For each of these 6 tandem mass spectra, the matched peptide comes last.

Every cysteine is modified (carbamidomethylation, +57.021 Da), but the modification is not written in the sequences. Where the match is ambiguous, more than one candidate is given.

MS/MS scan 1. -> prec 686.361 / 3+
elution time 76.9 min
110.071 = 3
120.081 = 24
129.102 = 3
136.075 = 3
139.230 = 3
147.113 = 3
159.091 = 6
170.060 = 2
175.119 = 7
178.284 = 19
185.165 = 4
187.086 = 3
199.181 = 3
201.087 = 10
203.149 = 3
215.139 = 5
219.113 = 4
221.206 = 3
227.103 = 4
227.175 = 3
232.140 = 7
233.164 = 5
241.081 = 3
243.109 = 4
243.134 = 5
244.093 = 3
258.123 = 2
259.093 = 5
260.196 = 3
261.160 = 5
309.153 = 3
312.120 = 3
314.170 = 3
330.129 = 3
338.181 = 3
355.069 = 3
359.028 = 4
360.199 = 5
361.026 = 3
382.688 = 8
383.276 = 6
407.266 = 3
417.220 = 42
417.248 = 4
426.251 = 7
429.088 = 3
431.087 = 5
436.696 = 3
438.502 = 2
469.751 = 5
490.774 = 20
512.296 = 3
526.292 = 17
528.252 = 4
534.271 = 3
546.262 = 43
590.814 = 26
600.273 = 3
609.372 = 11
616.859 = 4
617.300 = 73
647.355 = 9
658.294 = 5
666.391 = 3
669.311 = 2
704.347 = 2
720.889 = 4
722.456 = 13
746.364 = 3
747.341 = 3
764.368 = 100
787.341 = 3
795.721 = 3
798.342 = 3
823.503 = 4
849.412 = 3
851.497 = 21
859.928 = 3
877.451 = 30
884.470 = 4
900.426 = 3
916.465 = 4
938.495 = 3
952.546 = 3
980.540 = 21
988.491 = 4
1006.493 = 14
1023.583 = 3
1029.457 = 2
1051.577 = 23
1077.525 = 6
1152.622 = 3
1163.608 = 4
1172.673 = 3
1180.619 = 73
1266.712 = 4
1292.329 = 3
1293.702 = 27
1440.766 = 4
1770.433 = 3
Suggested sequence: LRIPELEEAELFAEGQGR - confident, 98%
PTMs: none; Molecular formula: C90H145N25O30
What each peak is: 120.081 is immonium F, 175.119 is y1, 201.087 is EA internal, 215.139 is EL-CO internal, 219.113 is FA internal, 227.103 is PE internal, 232.140 is y2, 233.164 is LF-CO internal, 241.081 is EE-H2O internal, 243.109 is GQG internal, 243.134 is EL internal, 259.093 is EE internal, 261.160 is LF internal, 309.153 is y6²⁺, 312.120 is EEA-H2O internal, 314.170 is AEL internal, 330.129 is EEA internal, 360.199 is y3, 382.688 is y7²⁺, 383.276 is b3, 417.220 is y4, 417.248 is b7-H2O²⁺, 426.251 is b7²⁺, 490.774 is b8²⁺, 526.292 is b9²⁺, 528.252 is y5-H2O, 546.262 is y5, 590.814 is b10²⁺, 600.273 is y6-NH3, 609.372 is b5, 617.300 is y6, 647.355 is b11²⁺, 669.311 is PELEEA internal, 720.889 is b12²⁺, 722.456 is b6, 746.364 is y7-H2O, 747.341 is y7-NH3, 764.368 is y7, 823.503 is a7, 851.497 is b7, 877.451 is y8, 952.546 is a8, 980.540 is b8, 988.491 is y9-H2O, 1006.493 is y9, 1023.583 is a9, 1051.577 is b9, 1077.525 is y10, 1152.622 is a10, 1180.619 is b10, 1293.702 is b11, 1440.766 is b12

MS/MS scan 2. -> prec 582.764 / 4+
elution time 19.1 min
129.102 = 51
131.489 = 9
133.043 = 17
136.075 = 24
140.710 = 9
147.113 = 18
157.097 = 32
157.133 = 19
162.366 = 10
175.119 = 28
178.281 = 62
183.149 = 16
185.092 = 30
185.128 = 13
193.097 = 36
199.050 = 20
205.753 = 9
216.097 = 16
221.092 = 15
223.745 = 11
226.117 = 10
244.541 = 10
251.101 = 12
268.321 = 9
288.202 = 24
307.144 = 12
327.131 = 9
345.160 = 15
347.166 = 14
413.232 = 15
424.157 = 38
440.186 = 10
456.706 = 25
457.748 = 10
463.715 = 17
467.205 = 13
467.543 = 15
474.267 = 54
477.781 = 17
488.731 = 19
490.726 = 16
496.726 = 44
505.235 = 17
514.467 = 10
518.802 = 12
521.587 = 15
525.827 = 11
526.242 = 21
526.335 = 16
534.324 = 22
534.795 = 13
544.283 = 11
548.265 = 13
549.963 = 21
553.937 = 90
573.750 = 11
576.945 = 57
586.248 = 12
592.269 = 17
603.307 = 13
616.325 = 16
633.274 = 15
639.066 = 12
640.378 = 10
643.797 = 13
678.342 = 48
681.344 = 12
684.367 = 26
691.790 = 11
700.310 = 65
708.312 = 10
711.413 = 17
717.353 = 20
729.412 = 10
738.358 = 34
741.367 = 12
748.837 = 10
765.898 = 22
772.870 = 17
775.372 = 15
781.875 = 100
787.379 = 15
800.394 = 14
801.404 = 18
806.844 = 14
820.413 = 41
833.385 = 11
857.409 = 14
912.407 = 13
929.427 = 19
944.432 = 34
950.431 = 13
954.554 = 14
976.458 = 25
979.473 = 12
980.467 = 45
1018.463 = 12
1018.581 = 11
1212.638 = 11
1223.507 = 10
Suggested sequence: NGHDPGRGHQDLDPDNEGELR - fairly confident, 90%
PTMs: none; Molecular formula: C93H142N34O37
What each peak is: 175.119 is y1, 288.202 is y2, 424.157 is b4, 456.706 is y8-NH3²⁺, 467.205 is b13³⁺, 467.543 is b13³⁺ M+1, 474.267 is y4, 586.248 is b11²⁺, 603.307 is y5, 691.790 is b13-NH3²⁺, 700.310 is b13²⁺, 717.353 is y6, 748.837 is b14²⁺, 912.407 is y8-NH3, 929.427 is y8, 944.432 is y17-NH3²⁺

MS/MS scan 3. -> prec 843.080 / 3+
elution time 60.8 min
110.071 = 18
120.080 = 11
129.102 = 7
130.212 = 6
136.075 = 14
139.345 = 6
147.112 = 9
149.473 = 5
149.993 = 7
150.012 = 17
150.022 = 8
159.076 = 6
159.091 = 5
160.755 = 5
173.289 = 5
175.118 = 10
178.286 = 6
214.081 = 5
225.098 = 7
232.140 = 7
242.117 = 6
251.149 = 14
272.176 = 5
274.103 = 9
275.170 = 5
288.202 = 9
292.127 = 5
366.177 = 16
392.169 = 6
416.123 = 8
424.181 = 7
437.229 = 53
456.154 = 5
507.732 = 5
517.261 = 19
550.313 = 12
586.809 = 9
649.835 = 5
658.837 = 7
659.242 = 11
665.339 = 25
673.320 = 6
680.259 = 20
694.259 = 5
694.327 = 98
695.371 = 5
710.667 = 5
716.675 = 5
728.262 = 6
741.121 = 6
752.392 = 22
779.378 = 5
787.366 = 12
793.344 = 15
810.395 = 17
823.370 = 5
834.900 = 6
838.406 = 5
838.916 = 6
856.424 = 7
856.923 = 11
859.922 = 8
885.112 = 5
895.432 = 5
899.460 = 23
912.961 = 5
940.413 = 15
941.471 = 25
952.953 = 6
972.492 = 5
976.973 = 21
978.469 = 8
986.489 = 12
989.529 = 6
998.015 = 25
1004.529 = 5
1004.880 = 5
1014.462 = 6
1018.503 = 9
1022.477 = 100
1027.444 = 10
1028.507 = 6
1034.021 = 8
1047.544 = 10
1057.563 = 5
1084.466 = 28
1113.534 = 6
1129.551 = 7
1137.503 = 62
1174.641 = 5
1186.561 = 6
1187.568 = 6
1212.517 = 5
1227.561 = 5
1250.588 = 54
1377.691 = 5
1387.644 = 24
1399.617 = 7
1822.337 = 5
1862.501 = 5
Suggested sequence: ESGCVLGLRPGAQESPVSWPEGSK - fairly confident, 90%
PTMs: only the fixed ones; Molecular formula: C108H171N31O37S
What each peak is: 129.102 is y1-H2O, 147.112 is y1, 159.091 is immonium W, 274.103 is b3, 416.123 is b4-H2O, 517.261 is y5, 856.424 is y16²⁺, 856.923 is y16²⁺ M+1, 941.471 is y18²⁺, 972.492 is b9, 986.489 is y9, 998.015 is y19²⁺, 1047.544 is y20²⁺

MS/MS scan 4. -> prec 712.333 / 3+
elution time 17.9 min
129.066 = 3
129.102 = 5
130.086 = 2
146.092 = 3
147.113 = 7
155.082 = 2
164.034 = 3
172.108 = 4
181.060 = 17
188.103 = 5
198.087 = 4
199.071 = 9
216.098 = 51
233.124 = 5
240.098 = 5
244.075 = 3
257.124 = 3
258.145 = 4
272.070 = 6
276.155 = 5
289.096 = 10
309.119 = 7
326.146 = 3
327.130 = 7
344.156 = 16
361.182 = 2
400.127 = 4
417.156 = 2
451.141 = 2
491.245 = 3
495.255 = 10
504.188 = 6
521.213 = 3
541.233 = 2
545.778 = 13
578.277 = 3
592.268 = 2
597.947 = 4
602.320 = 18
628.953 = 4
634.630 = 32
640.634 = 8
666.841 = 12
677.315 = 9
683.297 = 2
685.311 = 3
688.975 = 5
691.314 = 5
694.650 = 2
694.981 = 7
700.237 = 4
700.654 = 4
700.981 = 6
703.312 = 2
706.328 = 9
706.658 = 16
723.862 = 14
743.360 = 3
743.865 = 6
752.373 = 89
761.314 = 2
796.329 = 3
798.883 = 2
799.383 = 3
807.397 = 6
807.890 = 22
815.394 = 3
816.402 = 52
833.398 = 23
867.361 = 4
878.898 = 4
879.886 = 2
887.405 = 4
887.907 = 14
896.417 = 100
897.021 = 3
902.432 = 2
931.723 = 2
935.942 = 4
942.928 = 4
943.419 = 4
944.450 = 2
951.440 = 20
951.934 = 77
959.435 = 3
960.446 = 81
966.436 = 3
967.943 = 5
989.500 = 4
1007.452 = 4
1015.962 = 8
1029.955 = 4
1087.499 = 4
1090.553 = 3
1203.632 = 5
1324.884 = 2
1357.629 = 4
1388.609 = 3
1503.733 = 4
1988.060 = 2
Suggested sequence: SQQCQGNELTRPSASSQEK - confident, 99%
PTMs: only the fixed ones; Molecular formula: C83H139N29O35S
What each peak is: 129.102 is y1-H2O, 130.086 is y1-NH3, 147.113 is y1, 188.103 is a2, 198.087 is b2-H2O, 199.071 is b2-NH3, 216.098 is b2, 257.124 is QQ internal, 258.145 is y2-H2O, 276.155 is y2, 289.096 is QC internal, 326.146 is b3-H2O, 327.130 is b3-NH3, 344.156 is b3, 417.156 is QQC internal, 491.245 is y4, 495.255 is y9²⁺, 504.188 is b4, 545.778 is y10²⁺, 578.277 is y5, 597.947 is y16³⁺, 602.320 is y11²⁺, 640.634 is y17³⁺, 666.841 is y12²⁺, 691.314 is b12-H2O²⁺, 706.328 is precursor-H2O³⁺, 706.658 is precursor-NH3³⁺, 723.862 is y13²⁺, 743.865 is y14-NH3²⁺, 752.373 is y14²⁺, 807.397 is y15-H2O²⁺, 807.890 is y15-NH3²⁺, 815.394 is y8-H2O, 816.402 is y15²⁺, 833.398 is y8, 887.405 is y16-H2O²⁺, 887.907 is y16-NH3²⁺, 896.417 is y16²⁺, 951.440 is y17-H2O²⁺, 951.934 is y17-NH3²⁺, 960.446 is y17²⁺, 989.500 is y9, 1015.962 is y18-NH3²⁺, 1090.553 is y10, 1203.632 is y11, 1503.733 is y14

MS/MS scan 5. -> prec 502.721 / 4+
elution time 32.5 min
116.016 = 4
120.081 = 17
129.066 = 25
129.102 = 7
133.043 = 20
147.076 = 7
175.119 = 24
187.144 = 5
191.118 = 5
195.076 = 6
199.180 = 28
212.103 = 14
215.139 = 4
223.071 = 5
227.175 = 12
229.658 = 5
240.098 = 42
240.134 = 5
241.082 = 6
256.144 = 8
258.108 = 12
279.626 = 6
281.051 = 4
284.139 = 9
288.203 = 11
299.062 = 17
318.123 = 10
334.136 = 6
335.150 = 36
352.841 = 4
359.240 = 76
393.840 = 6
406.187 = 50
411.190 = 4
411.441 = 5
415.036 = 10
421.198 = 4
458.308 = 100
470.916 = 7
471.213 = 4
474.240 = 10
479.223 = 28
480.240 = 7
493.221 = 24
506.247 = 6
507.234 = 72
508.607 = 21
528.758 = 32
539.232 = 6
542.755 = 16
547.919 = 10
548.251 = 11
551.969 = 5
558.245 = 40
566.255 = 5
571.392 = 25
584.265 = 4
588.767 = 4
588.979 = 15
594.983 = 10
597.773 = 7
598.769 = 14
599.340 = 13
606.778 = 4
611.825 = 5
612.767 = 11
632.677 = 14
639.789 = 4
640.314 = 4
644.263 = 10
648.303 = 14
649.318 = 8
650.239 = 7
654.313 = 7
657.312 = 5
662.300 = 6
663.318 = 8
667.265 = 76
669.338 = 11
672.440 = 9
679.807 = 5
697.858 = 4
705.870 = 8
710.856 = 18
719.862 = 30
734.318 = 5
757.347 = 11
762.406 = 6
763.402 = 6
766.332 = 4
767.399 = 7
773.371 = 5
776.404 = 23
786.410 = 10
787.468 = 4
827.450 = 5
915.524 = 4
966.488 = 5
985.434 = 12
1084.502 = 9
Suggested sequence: EQPWHKECFVCTACR - confident, 99%
PTMs: only the fixed ones; Molecular formula: C85H126N26O25S3
What each peak is: 120.081 is immonium F, 133.043 is immonium C(cam), 175.119 is y1, 240.098 is b2-H2O, 241.082 is b2-NH3, 258.108 is b2, 318.123 is y2-NH3, 334.136 is y5²⁺, 335.150 is y2, 406.187 is y3, 421.198 is PWH internal, 507.234 is y4, 539.232 is b8-H2O²⁺, 612.767 is b9-H2O²⁺, 650.239 is y5-NH3, 662.300 is b10-H2O²⁺, 667.265 is y5, 734.318 is y11²⁺, 766.332 is y6

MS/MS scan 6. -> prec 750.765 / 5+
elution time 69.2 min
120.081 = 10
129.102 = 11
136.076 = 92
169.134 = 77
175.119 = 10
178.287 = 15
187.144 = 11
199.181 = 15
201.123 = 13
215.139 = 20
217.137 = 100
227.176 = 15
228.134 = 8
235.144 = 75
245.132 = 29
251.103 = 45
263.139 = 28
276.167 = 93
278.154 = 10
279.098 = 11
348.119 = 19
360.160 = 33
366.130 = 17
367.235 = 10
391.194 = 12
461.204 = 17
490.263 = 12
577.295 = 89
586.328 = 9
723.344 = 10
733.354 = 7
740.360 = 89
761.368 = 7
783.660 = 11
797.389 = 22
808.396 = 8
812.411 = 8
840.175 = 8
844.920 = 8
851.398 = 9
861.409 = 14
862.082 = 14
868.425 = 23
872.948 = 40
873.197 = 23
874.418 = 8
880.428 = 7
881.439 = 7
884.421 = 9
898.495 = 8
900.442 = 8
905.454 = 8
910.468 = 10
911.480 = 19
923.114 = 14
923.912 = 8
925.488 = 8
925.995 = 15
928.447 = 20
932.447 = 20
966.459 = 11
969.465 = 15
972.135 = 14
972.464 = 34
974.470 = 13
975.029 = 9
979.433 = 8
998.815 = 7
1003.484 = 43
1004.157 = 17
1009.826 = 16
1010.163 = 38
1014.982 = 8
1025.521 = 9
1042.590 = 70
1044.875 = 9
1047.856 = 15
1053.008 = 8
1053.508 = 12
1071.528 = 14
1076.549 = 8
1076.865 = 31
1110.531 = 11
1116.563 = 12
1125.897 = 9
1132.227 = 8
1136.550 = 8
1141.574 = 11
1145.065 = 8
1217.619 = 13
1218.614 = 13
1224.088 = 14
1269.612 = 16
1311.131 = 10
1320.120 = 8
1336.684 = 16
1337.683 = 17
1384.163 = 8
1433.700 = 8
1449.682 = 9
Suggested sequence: IMDYSLLMSIHNIDHAQREPLSSETQYSVDTR - fairly confident, 90%
PTMs: none; Molecular formula: C160H253N45O55S2
What each peak is: 136.076 is immonium Y, 175.119 is y1, 217.137 is a2, 245.132 is b2, 276.167 is y2, 348.119 is DYS-H2O internal, 360.160 is b3, 366.130 is DYS internal, 391.194 is y3, 490.263 is y4, 577.295 is y5, 723.344 is b6, 740.360 is y6, 851.398 is y7-NH3, 868.425 is y7, 928.447 is y24³⁺, 969.465 is y8, 972.135 is y25³⁺, 972.464 is y25³⁺ M+1, 1004.157 is b26³⁺, 1009.826 is y26³⁺, 1010.163 is y26³⁺ M+1

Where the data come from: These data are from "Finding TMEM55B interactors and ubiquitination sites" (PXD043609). The specimen is from Homo sapiens. The study asks how the lysosomal protein TMEM55B coordinates cellular responses to oxidative stress. GFP-tagged TMEM55B (wild type or the PPXY-motif mutant P66A) was immunoprecipitated from U2OS cells treated with or without sodium arsenite, and the interactors and ubiquitination sites of TMEM55B were identified by mass spectrometry. Experimental condition: strain: U2OS; material: cells; genotype: overexpression of TMEM55B-GFP; extract: GFP immunoprecipitation, gel bands. Protein cleavage by trypsin. Acquisition details: instrument Orbitrap Fusion Lumos, fragmentation HCD.